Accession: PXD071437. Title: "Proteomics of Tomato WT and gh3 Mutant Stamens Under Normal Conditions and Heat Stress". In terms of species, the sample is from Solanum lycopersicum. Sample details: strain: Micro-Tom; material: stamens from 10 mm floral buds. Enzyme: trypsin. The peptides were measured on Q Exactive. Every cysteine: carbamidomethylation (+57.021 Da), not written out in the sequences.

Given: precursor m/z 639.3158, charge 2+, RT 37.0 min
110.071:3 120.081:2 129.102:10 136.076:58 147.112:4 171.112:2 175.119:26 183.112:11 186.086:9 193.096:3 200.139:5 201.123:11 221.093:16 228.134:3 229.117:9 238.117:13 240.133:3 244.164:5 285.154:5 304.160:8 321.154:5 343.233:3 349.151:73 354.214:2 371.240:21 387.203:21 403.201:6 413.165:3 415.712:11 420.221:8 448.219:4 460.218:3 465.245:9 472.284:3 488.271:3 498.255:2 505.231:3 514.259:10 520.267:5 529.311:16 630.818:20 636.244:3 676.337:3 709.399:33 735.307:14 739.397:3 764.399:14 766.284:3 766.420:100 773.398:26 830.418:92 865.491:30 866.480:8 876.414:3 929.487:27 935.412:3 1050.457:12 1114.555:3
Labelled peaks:
mz,ion
136.076,immonium Y
175.119,y1
186.086,internal GQ
193.096,a2
200.139,internal QV-CO
221.093,b2
228.134,internal QV
285.154,internal GQV
321.154,a3
349.151,b3
354.214,y3-NH3
371.240,y3
387.203,y7^2
415.712,y8^2
420.221,a4
448.219,b4
465.245,y9^2
472.284,y4
520.267,y10-H2O^2
529.311,y5
676.337,y6
709.399,y7-CH4SO
766.420,y8-CH4SO
773.398,y7
830.418,y8
865.491,y9-CH4SO
929.487,y9
1114.555,y11
Putative peptide: YGQVGPM[Oxidation]GTPVR
How sure: 0.90
Next best: nothing close
PTMs: oxidation on M7
Mass error: -5.0 ppm
Intensity explained: 76%
Bond coverage: 10 of 11
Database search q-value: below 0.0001
Source protein: Uncharacterized protein (A0A3Q7FP29)
Species: Solanum lycopersicum
Order not fixed by the main ion series: P10-V11